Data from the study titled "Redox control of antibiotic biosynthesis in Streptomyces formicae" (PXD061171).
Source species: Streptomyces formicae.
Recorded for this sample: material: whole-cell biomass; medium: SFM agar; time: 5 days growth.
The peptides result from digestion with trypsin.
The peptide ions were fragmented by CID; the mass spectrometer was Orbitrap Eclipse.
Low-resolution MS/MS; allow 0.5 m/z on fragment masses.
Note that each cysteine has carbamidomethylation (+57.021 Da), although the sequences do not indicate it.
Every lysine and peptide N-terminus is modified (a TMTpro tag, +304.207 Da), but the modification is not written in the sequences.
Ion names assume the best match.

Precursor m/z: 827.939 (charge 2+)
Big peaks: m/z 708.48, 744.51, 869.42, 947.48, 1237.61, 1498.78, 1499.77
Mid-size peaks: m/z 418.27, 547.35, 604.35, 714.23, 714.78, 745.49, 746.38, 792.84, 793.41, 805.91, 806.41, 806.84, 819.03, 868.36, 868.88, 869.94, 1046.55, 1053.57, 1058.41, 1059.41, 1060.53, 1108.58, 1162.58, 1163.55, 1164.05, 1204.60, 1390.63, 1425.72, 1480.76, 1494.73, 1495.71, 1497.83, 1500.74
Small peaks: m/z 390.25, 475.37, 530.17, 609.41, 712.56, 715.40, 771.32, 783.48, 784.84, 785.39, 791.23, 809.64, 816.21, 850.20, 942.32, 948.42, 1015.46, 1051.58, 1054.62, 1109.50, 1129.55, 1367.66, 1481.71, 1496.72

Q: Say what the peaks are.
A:
609.41  y5
708.48  y6 +V
1051.58  y11
1108.58  y12 +G
1237.61  y13 +E
418.27  b1 +L
547.35  b2 +E
604.35  b3 +G
947.48  b8
1046.55  b9 +V
1204.60  b11 +TG
1367.66  b12 +Y
1480.76  b13 +L
806.41  y7-NH3
1129.55  b10-H2O
390.25  a1
819.03  p-H2O++
948.42  b8 M+1
1109.50  y12 M+1
1481.71  b13 M+1

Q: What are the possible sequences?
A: LEGGGGGDVTGYLR
Probability: 99%
Other candidates: nothing close

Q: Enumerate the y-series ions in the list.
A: y5, y6, y11, y12 and y13.